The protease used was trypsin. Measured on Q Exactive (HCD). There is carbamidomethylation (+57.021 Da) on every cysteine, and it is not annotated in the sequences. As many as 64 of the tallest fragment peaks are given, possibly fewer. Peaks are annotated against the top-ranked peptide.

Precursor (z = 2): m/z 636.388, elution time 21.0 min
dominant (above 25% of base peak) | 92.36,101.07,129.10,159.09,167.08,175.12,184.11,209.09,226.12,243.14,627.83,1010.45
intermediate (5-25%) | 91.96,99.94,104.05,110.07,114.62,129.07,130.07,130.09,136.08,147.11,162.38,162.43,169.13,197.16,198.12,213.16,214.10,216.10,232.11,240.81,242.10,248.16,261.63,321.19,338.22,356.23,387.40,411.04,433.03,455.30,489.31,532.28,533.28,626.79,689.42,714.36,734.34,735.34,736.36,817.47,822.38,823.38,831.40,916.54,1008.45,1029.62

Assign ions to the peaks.
y1+ +K at 147.11, y2+ +T at 248.16, y4+ +QL at 489.31, y6+ +TV at 689.42, y7+ +Q at 817.47, y8+ +V at 916.54, y9+ +L at 1029.62, b2+ +NK at 243.14, b3+ +L at 356.23, b4+ +V at 455.30, y1-H2O+ at 129.10, y1-NH3+ at 130.09, b2-NH3+ at 226.12, b3-H2O+ at 338.22, immonium Q at 101.07

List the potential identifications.
NKLVQTVQLTK
Probability: 0.99
Close rivals: none close

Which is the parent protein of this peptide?
Glia maturation factor (GMFB, B9EP59), residues 109 to 119.

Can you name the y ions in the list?
y1, y2, y4, y6, y7, y8 and y9.